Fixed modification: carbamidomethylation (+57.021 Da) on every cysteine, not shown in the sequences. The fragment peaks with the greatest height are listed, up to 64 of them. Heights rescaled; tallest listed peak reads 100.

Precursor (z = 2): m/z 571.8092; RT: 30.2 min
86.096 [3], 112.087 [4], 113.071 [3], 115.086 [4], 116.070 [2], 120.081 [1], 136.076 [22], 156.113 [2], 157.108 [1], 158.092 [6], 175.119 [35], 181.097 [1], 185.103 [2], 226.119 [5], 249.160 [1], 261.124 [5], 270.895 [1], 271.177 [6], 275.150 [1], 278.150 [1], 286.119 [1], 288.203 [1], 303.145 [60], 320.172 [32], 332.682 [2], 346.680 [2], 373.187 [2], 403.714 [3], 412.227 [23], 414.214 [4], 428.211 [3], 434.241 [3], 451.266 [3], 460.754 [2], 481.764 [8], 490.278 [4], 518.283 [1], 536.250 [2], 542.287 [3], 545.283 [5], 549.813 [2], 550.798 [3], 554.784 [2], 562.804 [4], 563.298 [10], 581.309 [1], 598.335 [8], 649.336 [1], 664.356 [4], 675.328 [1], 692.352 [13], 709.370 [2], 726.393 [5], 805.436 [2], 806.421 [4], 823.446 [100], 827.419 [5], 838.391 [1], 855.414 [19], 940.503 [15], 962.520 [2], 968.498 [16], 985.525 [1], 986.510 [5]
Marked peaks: 175.119 y1 +R; 288.203 y2 +L; 451.266 y3 +Y; 598.335 y4 +F; 726.393 y5 +Q; 823.446 y6 +P; 412.227 y6²⁺; 490.278 y7²⁺ +R; 320.172 b2 +YR; 545.283 b4 +PQ; 692.352 b5 +F; 346.680 b5²⁺; 855.414 b6 +Y; 428.211 b6²⁺; 968.498 b7 +L; 157.108 y1-H2O; 158.092 y1-NH3; 271.177 y2-NH3; 434.241 y3-NH3; 581.309 y4-NH3; 709.370 y5-NH3; 806.421 y6-NH3; 403.714 y6-NH3²⁺; 962.520 y7-NH3; 481.764 y7-NH3²⁺; 303.145 b2-NH3; 675.328 b5-NH3; 838.391 b6-NH3; 664.356 a5; 827.419 a6; 940.503 a7; 562.804 precursor-H2O²⁺; 563.298 precursor-NH3²⁺; 226.119 int. PQ; 373.187 int. PQF; 536.250 int. PQFY; 649.336 int. PQFYL; 86.096 immonium L/I; 112.087 immonium R-NH3; 120.081 immonium F; 136.076 immonium Y
Possible peptides:
#1 YRPQFYLR (prob. 0.99)
Molecular formula: C55H79N15O12 | Mass error: +0.5 ppm | Share of listed intensity explained: 90% | Backbone bonds with an ion: 7 of 7 | Organism: Prevotella intermedia | Observed mass: 1141.604 Da | Order not fixed by the main ion series: none

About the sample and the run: Origin (species): Prevotella intermedia ATCC 25611 = DSM 20706. Sample conditions: strain: ATCC 25611. The protease used was trypsin. Note that the instrument was Orbitrap Fusion Lumos.